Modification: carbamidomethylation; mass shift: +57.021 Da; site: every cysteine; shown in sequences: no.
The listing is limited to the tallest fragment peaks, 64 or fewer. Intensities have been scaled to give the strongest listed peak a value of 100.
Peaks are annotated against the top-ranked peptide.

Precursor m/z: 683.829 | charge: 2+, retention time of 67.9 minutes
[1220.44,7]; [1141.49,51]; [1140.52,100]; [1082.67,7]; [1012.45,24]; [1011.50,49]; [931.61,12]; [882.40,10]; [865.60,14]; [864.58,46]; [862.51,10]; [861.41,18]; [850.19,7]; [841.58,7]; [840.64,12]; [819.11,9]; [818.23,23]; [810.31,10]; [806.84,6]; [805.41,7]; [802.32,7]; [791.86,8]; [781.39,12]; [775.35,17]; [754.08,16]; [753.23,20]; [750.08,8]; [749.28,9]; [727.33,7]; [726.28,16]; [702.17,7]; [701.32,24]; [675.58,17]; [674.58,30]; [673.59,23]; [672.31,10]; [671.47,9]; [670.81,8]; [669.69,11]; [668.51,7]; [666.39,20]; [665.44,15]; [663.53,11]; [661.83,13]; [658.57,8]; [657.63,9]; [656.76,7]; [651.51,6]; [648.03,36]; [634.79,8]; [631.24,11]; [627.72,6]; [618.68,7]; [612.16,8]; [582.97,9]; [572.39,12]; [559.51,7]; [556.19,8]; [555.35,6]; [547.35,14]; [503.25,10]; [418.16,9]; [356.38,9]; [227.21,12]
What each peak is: 227.21 = b2 | 356.38 = b3 | 503.25 = b4 | 555.35 = y4-NH3 | 572.39 = y4 | 666.39 = b5 | 674.58 = prec-H2O++ | 701.32 = y5 | 702.17 = y5 iso1 | 864.58 = y6 | 865.60 = y6 iso1 | 1011.50 = y7 | 1012.45 = y7 iso1 | 1140.52 = y8 | 1141.49 = y8 iso1
Possible peptides: {"LIEFYEDYFK": 0.99}
Mods: none | Molecular formula: C68H91N11O19 | Theoretical neutral mass: 1365.6493 Da | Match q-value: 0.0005 | Residues whose order the peaks leave open: D7-K10

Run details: Organism(s): Mus musculus. Experimental condition: run type: fraction series; material: brain; extract: whole proteome, in-gel tryptic digest; fraction: 4. Enzyme: trypsin. Which instrument and fragmentation? LTQ Orbitrap and CID. Fragment masses are of low resolution, good to about 0.5 m/z.